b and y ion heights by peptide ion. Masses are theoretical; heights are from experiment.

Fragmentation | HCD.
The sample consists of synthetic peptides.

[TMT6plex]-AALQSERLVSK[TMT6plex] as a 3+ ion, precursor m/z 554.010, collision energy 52
301.21	54	b1+
372.24	100	b2+
376.28	23	y1+
463.31	49	y2+
485.33	58	b3+
493.29	7	b7++
562.38	18	y3+
613.39	30	b4+
675.46	9	y4+
700.42	12	b5+
829.46	10	b6+

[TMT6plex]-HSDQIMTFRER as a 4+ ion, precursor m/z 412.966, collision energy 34
175.12	31	y1+
184.12	50	b1++
227.63	16	b2++
230.63	1	y3++
285.15	56	b3++
304.16	10	y2+
349.18	23	b4++
354.69	23	y5++
367.23	77	b1+
399.20	2	y9+++
405.72	4	b5++
420.21	100	y6++
454.26	10	b2+
460.26	2	y3+
476.76	62	y7++
540.78	43	y8++
569.29	34	b3+
598.30	17	y9++
607.33	2	y4+
641.81	6	y10++
673.35	2	b9++
697.35	14	b4+
708.38	4	y5+
810.43	1	b5+
839.42	3	y6+

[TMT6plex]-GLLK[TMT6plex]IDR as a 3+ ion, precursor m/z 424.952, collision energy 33
175.12	74	y1+
287.19	2	b1+
290.15	2	y2+
380.75	1	y4++
400.28	9	b2+
403.23	2	y3+
435.81	48	b4++
437.29	3	y5++
492.35	16	b5++
493.83	3	y6++
513.36	3	b3+
549.87	100	b6++

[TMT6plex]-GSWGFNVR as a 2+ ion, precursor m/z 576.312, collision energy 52
175.12	100	y1+
274.19	14	y2+
287.19	35	b1+
374.22	65	b2+
388.23	6	y3+
535.30	3	y4+
560.30	32	b3+
592.32	5	y5+
617.32	65	b4+
764.39	6	b5+
778.40	1	y6+
878.44	2	b6+

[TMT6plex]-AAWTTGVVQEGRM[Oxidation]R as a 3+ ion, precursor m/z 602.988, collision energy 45
175.12	50	y1+
268.14	3	y4++
301.21	60	b1+
322.15	2	y2+
372.24	100	b2+
535.28	2	y4+
558.32	71	b3+
659.37	39	b4+
743.40	6	b12++
760.42	23	b5+
817.44	75	b6+
916.51	24	b7+
1015.58	9	b8+
1143.64	7	b9+
1272.68	2	b10+
1329.70	3	b11+

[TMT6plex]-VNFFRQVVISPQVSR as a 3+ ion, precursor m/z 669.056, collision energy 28
175.12	68	y1+
262.15	5	y2+
293.67	5	y5++
329.24	21	b1+
337.19	5	y6++
443.28	5	b2+
447.26	100	b5++
511.29	26	b6++
560.83	21	b7++
586.33	32	y5+
590.35	16	b3+
610.36	32	b8++
634.88	11	y11++
666.90	47	b9++
673.36	42	y6+
710.42	53	b10++
737.42	11	b4+
786.45	32	y7+
822.97	37	b12++
838.97	21	y14++
872.51	16	b13++
885.52	26	y8+
916.03	16	b14++
984.58	16	y9+
1112.64	21	y10+

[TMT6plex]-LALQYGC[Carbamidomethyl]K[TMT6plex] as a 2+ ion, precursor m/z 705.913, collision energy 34
343.25	100	b1+
376.28	32	y1+
414.29	96	b2+
527.38	46	b3+
536.31	12	y2+
593.33	44	y3+
655.43	41	b4+
756.39	37	y4+
818.50	12	b5+
875.52	4	b6+
884.45	19	y5+
997.53	16	y6+
1035.55	3	b7+
1068.57	23	y7+

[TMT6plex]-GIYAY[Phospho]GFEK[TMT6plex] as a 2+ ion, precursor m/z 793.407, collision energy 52
287.19	100	b1+
376.28	13	y1+
400.28	41	b2+
505.32	4	y2+
563.34	20	b3+
634.38	8	b4+
652.39	1	y3+
709.41	2	y4+
877.41	1	b5+

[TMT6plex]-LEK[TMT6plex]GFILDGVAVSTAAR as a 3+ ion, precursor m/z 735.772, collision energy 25
175.12	7	y1+
343.25	4	b1+
443.79	7	b4++
505.27	9	y5+
517.33	21	b5++
573.87	35	b6++
604.34	11	y6+
630.41	37	b7++
675.38	16	y7+
687.92	100	b8++
716.43	14	b9++
765.97	25	b10++
801.49	23	b11++
831.47	54	y9+
867.51	9	y15++
894.54	5	b13++
932.03	5	y16++
946.50	21	y10+
1016.10	7	b16++
1059.58	16	y11+

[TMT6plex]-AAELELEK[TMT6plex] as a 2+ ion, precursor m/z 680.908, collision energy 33
301.21	84	b1+
372.24	55	b2+
376.28	100	y1+
501.29	94	b3+
505.32	43	y2+
614.37	43	b4+
618.40	63	y3+
743.41	62	b5+
747.45	35	y4+
856.50	26	b6+
860.53	35	y5+
985.54	29	b7+
989.57	19	y6+
1060.61	31	y7+

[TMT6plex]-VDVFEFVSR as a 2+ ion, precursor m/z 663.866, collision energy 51
175.12	37	y1+
262.15	9	y2+
329.24	15	b1+
361.22	5	y3+
444.27	100	b2+
508.29	11	y4+
543.33	46	b3+
637.33	2	y5+
690.40	26	b4+
784.40	2	y6+
819.45	16	b5+
883.47	6	y7+

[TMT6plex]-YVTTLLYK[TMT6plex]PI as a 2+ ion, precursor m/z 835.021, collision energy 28
229.15	2	y2+
393.23	8	b1+
492.30	8	b2+
586.41	6	y3+
593.35	3	b3+
694.40	5	b4+
720.95	100	b8++
749.48	8	y4+
769.47	2	b9++
807.48	7	b5+
862.56	8	y5+
920.57	9	b6+
975.64	3	y6+
1076.69	3	y7+
1083.63	4	b7+
1177.74	6	y8+
1276.81	4	y9+
1440.89	2	b8+

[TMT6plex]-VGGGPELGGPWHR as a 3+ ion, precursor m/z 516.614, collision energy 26
175.12	9	y1+
298.16	18	y4++
312.18	6	y2+
326.67	23	y5++
329.24	2	b1+
355.18	26	y6++
411.72	28	y7++
443.28	4	b3+
498.26	5	y3+
500.30	64	b4+
524.77	4	y9++
595.31	22	y4+
610.30	1	y12++
652.33	26	y5+
687.36	4	b12++
709.35	93	y6+
726.40	100	b6+
822.44	21	y7+
839.48	10	b7+
896.50	8	b8+
951.48	6	y8+
953.53	8	b9+
1236.66	1	b11+